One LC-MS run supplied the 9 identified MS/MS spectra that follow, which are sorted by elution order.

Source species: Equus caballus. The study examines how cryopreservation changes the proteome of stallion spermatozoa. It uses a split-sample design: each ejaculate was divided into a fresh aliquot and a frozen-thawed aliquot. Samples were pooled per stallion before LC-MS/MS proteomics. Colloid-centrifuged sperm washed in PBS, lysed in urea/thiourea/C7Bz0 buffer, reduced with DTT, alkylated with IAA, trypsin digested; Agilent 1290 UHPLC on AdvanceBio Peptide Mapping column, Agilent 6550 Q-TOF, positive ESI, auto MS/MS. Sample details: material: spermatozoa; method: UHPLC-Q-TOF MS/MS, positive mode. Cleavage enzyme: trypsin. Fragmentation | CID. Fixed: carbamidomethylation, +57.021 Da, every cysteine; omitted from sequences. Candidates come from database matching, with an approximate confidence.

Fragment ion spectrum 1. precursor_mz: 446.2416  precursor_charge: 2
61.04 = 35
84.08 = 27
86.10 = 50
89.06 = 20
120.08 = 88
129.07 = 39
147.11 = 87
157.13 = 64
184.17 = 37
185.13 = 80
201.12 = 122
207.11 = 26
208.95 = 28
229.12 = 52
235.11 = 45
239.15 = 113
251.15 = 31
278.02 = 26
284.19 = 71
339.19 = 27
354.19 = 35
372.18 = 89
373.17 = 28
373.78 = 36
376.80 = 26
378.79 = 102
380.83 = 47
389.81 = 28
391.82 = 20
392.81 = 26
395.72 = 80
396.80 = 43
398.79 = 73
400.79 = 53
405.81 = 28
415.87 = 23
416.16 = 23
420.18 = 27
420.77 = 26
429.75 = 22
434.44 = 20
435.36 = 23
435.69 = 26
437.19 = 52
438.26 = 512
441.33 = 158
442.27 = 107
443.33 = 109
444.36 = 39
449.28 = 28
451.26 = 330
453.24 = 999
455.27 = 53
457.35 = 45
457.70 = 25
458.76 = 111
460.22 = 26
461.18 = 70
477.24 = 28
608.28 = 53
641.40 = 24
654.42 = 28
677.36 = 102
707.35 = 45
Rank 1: ALVMTSNR (fairly high)
Labelled peaks: 86.10: immonium L/I, 157.13: a2, 185.13: b2, 284.19: b3, 460.22: y4-NH3, 477.24: y4, 608.28: y5, 707.35: y6

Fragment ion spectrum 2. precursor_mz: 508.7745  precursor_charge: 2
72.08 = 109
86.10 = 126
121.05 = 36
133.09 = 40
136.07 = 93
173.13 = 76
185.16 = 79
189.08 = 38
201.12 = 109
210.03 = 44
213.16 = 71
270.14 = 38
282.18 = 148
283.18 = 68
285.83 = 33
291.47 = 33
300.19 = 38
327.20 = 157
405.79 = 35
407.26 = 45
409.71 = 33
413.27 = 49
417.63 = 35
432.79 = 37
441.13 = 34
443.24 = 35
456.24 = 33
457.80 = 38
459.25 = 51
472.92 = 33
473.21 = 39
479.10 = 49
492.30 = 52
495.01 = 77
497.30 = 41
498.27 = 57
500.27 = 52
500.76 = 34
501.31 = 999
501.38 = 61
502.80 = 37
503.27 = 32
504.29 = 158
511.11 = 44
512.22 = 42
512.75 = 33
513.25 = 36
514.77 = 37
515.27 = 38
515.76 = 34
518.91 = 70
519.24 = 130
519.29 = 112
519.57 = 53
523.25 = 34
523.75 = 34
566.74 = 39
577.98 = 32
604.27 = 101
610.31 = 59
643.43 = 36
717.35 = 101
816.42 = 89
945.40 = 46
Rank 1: VTVLEADNR (fairly high)
Labelled peaks: 72.08: immonium V, 86.10: immonium L/I, 173.13: a2, 201.12: b2, 282.18: b3-H2O, 300.19: b3, 413.27: b4, 604.27: y5, 717.35: y6, 816.42: y7

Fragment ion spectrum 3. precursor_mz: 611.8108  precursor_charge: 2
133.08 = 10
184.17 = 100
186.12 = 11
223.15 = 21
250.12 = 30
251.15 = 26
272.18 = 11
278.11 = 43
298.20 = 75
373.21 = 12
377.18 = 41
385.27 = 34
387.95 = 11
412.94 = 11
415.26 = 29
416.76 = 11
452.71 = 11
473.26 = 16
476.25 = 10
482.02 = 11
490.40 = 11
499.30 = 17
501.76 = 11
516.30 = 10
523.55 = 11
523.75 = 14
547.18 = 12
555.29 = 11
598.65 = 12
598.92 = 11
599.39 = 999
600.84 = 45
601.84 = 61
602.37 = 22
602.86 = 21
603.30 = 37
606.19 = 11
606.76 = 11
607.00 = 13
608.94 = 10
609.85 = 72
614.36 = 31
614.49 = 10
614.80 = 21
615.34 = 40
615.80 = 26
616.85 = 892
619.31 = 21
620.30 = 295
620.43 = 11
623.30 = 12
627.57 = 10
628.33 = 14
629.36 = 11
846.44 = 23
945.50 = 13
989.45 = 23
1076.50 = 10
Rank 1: NYVVDKMPEK (fairly high)
Labelled peaks: 250.12: a2, 278.11: b2, 373.21: y3, 377.18: b3, 473.26: y8++, 476.25: b4, 603.30: prec-NH3++, 846.44: y7, 945.50: y8, 1076.50: b9

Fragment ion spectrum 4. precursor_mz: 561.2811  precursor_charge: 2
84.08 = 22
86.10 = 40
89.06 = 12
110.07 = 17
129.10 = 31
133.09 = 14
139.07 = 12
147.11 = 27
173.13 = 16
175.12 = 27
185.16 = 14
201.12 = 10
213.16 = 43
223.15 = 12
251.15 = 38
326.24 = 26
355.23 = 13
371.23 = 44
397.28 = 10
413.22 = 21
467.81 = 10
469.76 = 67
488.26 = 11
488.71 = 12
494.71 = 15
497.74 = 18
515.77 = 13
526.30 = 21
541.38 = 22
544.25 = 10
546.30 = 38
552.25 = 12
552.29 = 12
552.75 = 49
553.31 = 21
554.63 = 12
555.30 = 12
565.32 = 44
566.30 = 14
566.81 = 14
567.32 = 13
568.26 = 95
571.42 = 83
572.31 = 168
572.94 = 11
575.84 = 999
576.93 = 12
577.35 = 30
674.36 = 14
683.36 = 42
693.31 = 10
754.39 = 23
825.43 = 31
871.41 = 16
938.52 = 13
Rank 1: HLPHDPMFK (fairly high)
Labelled peaks: 84.08: immonium K-NH3, 86.10: immonium L/I, 110.07: immonium H, 129.10: y1-H2O, 147.11: y1, 223.15: a2, 251.15: b2, 871.41: y7

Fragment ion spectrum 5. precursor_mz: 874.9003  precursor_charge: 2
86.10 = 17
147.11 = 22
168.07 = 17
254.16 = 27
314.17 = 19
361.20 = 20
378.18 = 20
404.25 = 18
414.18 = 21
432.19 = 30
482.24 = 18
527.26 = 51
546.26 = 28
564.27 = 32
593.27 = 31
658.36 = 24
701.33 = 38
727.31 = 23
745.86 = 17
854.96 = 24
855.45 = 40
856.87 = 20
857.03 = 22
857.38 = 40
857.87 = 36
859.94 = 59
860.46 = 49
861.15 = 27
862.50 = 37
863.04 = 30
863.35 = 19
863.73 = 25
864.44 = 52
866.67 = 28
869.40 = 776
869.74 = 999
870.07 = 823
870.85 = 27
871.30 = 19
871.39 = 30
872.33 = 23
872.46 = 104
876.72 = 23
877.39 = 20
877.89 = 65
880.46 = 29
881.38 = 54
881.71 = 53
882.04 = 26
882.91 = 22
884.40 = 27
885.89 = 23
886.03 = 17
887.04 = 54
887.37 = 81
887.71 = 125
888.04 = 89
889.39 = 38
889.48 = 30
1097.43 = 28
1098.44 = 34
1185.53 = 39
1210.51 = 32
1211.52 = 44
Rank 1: VDVYSPGDSQPQDWR (fairly high)
Labelled peaks: 314.17: b3, 361.20: y2, 546.26: b5-H2O, 564.27: b5, 593.27: y10++, 701.33: y5, 1185.53: y10

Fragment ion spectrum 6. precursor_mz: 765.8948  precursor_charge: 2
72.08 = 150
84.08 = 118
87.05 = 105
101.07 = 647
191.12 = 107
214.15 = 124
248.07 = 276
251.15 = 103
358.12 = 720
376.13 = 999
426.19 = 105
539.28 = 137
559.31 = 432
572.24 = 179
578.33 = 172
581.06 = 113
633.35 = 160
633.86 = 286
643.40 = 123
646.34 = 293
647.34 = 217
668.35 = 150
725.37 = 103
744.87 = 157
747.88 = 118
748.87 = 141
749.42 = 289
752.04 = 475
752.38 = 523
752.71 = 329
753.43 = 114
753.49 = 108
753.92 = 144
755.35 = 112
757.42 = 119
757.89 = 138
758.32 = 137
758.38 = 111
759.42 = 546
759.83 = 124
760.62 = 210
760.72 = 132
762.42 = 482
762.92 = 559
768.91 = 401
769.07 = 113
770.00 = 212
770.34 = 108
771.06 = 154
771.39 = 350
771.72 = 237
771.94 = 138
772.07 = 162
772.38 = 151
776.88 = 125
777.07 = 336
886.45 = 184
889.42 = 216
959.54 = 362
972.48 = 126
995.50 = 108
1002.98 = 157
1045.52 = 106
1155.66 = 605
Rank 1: CSQPVSILSPDSLK (fairly high)
Labelled peaks: 72.08: immonium V, 84.08: immonium K-NH3, 101.07: immonium Q, 248.07: b2, 358.12: b3-H2O, 376.13: b3, 559.31: y5, 572.24: b5, 578.33: y11++, 633.35: y12-H2O++, 633.86: y12-NH3++, 646.34: y6, 755.35: b7-NH3, 759.42: y7, 772.38: b7, 959.54: y9, 972.48: b9, 1155.66: y11

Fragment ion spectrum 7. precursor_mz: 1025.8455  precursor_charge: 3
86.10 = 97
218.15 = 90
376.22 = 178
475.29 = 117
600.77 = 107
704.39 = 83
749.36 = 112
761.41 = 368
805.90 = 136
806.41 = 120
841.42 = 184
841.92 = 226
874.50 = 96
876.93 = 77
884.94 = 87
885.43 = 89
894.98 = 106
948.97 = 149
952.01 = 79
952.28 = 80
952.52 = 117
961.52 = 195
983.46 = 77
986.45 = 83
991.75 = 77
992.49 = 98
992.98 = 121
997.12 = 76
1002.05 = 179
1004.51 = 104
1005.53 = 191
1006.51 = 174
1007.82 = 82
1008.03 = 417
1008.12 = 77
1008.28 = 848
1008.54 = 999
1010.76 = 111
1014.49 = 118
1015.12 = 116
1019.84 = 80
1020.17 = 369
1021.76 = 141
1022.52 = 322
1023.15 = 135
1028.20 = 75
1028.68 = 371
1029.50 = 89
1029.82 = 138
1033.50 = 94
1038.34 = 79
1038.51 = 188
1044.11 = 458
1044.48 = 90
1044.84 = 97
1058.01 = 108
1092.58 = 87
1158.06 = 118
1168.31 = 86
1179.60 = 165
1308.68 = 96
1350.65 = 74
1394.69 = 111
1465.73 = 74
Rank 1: CDNSHKTPFISPLLASQSMSIGTQVGTAK (high)
Labelled peaks: 86.10: immonium L/I, 218.15: y2, 376.22: y4, 475.29: y5, 600.77: b10++, 704.39: y7, 749.36: b13++, 761.41: y8, 805.90: b14++, 841.42: b15++, 841.92: b15++ isotope, 874.50: y9, 884.94: b16++, 894.98: y18++, 948.97: b17++, 961.52: y10, 983.46: b18-H2O++, 992.49: b18++, 1019.84: prec-H2O+++, 1020.17: prec-NH3+++, 1058.01: b19++, 1092.58: y11, 1158.06: b21++, 1179.60: y12, 1350.65: b25++, 1394.69: y14, 1465.73: y15

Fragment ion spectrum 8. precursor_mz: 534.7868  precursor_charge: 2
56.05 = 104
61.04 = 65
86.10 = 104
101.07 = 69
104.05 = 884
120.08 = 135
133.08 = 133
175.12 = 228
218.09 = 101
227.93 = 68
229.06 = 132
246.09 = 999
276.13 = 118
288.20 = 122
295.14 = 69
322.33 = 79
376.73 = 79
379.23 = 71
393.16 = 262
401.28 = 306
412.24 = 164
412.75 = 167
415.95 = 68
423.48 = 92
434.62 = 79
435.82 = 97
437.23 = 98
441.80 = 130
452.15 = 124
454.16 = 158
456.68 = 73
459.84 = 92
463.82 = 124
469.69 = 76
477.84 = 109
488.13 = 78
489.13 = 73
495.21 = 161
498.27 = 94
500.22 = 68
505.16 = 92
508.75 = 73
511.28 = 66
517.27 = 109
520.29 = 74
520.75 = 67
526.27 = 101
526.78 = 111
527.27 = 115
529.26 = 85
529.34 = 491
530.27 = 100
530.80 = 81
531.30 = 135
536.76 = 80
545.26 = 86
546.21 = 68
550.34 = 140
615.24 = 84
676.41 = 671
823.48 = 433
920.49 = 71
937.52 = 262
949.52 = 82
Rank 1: MNFFQLLR (high)
Labelled peaks: 86.10: immonium L/I, 101.07: immonium Q, 104.05: immonium M, 120.08: immonium F, 175.12: y1, 218.09: a2, 229.06: b2-NH3, 246.09: b2, 276.13: int FQ, 288.20: y2, 295.14: int FF, 393.16: b3, 401.28: y3, 412.24: y6++, 412.75: y6++ isotope, 526.27: prec-NH3++, 529.34: y4, 676.41: y5, 823.48: y6, 920.49: y7-NH3, 937.52: y7

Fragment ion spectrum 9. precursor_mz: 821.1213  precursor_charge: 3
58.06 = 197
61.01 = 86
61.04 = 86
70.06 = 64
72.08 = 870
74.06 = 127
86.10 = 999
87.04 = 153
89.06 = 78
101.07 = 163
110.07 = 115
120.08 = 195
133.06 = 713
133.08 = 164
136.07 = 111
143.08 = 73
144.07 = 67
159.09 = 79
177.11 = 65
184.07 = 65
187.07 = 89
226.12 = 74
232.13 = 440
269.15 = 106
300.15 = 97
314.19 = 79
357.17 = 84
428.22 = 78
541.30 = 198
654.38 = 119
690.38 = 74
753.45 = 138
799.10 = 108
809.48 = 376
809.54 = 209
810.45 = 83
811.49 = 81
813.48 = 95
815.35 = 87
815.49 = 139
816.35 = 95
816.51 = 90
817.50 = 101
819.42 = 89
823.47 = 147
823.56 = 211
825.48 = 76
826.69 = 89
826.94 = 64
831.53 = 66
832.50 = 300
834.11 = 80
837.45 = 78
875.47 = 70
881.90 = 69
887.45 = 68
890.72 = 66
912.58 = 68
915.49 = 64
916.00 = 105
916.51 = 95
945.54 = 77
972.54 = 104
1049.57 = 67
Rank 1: ADIQLLVYTIDDLIDKLSTVVN (high)
Labelled peaks: 72.08: immonium V, 74.06: immonium T, 86.10: immonium L/I, 101.07: immonium Q, 133.06: y1, 136.07: immonium Y, 187.07: b2, 232.13: y2, 300.15: b3, 428.22: b4, 541.30: b5, 654.38: b6, 753.45: b7, 875.47: y8, 915.49: b16++, 916.51: b8